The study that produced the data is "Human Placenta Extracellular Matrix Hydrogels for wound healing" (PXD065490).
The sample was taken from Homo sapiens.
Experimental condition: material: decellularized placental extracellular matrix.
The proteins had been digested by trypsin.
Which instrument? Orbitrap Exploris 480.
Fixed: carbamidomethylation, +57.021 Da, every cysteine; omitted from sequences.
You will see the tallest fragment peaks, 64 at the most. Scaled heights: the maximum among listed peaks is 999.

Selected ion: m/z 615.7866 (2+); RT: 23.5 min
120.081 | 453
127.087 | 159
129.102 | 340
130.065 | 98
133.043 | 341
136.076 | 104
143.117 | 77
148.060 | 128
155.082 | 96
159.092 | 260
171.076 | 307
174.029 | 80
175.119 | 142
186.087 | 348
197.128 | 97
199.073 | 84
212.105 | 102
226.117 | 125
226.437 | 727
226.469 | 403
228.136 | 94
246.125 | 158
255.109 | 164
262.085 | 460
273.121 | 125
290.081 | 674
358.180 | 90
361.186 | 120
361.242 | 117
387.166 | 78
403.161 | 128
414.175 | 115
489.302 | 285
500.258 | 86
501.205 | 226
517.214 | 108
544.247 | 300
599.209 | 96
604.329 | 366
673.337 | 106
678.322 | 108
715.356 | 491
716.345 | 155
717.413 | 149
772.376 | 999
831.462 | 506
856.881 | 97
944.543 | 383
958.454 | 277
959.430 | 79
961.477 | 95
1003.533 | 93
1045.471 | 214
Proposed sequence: ANSWGPAWGER
Confidence in the match: very strong
Modifications: none
Theoretical neutral mass: 1229.5578 Da
Error: +0.7 ppm
Intensity explained: 28%
Bonds covered: 6 of 10
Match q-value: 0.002
Protein match: Tubulointerstitial nephritis antigen-like (TINAGL1, Q9GZM7)
Taxon: Homo sapiens
Precursor neutral mass: 1229.559 Da
Specificity: one end was not made by the enzyme
Stretches of unproven order: A1-N2, P6-W8, G9-E10
Peak assignments: 772.376 y7, 715.356 y6, 186.087 b2, 958.454 y8, 159.092 imm W, 1045.471 y9, 255.109 b3-18, 175.119 y1, 273.121 b3, 226.117 internal GPA, 361.186 y3, 358.180 y6^2